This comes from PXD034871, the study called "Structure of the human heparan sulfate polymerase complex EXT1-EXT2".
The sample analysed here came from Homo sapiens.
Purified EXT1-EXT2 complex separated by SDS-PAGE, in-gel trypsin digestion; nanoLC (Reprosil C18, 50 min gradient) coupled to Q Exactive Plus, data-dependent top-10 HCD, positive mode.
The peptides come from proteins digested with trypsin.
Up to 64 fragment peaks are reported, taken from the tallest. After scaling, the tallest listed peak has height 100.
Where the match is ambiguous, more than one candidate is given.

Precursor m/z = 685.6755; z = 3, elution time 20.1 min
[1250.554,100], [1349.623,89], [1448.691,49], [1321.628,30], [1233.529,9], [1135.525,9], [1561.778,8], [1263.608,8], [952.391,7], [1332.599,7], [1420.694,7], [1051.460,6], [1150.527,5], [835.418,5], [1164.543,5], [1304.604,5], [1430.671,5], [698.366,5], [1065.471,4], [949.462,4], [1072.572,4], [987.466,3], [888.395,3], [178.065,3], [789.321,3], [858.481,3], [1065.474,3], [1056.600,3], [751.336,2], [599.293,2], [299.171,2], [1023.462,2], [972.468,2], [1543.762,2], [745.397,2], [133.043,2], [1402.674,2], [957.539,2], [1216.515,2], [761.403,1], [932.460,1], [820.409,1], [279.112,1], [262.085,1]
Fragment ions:
299.171,b3 +NAL
599.293,b5 +YH
698.366,b6 +V
835.418,b7 +H
949.462,b8 +N
1135.525,b10 +GE
1250.554,b11 +D
1349.623,b12 +V
1448.691,b13 +V
1561.778,b14 +L
262.085,y2-H2O
1233.529,b11-NH3
1332.599,b12-NH3
1430.671,b13-H2O
1543.762,b14-H2O
1321.628,a12
1420.694,a13
133.043,immonium C(cam)
Best candidate: NALYHVHNGEDVVLLTTC(+57.02) (strong, 90%)
Molecular formula: C89H139N25O29S
Share of listed intensity explained: 80%
Taxon: Homo sapiens
Measured neutral mass: 2054.005 Da
Termini: one end was not made by the enzyme